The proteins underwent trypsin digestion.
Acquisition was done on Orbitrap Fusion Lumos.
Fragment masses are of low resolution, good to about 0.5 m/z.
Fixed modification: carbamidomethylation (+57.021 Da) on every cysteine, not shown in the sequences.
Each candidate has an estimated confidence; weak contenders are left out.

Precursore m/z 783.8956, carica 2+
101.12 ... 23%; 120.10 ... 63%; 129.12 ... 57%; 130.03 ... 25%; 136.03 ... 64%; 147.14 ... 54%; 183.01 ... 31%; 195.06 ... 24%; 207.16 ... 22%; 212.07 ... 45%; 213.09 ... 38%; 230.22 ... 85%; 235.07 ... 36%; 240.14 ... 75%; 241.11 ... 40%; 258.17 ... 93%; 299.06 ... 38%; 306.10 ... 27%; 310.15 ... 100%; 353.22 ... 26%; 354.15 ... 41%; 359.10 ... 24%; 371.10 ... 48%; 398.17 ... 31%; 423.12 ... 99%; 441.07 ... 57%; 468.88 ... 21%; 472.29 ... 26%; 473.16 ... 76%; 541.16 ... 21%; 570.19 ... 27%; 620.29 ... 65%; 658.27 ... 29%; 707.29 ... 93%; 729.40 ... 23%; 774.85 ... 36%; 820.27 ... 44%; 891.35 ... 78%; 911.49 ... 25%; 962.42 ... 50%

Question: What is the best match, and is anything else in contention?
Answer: QELSFAALSFYYK, secure

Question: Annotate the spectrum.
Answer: 101.12 -> a1 | 120.10 -> imm F | 129.12 -> y1-H2O | 136.03 -> imm Y | 147.14 -> y1 | 258.17 -> b2 | 310.15 -> y2 | 353.22 -> b3-H2O | 354.15 -> b3-NH3 | 371.10 -> b3 | 473.16 -> y3 | 620.29 -> y4 | 658.27 -> b6-H2O | 707.29 -> y5 | 729.40 -> b7-H2O | 774.85 -> prec-H2O++ | 820.27 -> y6 | 891.35 -> y7 | 962.42 -> y8

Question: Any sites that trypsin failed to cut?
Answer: The peptide contains none.

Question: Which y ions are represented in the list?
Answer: y1, y2, y3, y4, y5, y6, y7 and y8.